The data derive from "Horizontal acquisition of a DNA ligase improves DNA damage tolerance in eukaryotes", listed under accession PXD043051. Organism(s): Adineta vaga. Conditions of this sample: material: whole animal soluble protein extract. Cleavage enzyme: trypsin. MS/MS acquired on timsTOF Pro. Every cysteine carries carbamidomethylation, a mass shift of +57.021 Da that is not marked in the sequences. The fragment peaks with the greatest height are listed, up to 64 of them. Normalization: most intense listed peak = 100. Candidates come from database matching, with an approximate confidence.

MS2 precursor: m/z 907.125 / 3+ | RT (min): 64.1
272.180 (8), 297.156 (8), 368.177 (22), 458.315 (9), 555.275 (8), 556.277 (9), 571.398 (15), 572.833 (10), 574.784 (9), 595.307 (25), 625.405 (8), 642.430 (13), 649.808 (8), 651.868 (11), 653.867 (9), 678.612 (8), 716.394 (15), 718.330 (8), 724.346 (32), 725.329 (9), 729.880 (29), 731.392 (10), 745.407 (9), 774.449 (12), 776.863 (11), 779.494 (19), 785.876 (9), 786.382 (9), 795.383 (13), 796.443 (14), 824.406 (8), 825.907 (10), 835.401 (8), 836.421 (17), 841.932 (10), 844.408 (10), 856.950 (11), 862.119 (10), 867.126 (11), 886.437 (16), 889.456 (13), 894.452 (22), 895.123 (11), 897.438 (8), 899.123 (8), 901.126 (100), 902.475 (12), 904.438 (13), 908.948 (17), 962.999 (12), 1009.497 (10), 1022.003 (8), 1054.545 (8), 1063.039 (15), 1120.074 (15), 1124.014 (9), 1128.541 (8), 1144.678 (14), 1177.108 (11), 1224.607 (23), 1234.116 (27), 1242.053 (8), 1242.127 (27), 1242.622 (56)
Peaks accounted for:
mz,ion
458.315,y4
571.398,y5
642.430,y6
779.494,y7
962.999,y17^2
1063.039,y19^2
1242.127,y22^2
368.177,b3
595.307,b5
724.346,b6
795.383,b7
894.452,b8
555.275,b10^2
625.405,y6-NH3
901.126,parent-H2O^3
1242.622,y22^2 M+1
Leading candidate: HVMNLEAVNTYEGTH(ox)DIHALILGR (confidence 0.85); alternatively other (confidence 0.15)
Elemental formula: C118H187N35O37S | Share of listed intensity explained: 42% | Backbone bonds with an ion: 11 of 23 | Neutral mass: 2718.353 Da | Order not fixed by the main ion series: H1-V2, N4-L5, N9-T10, Y11-I17, I21-R24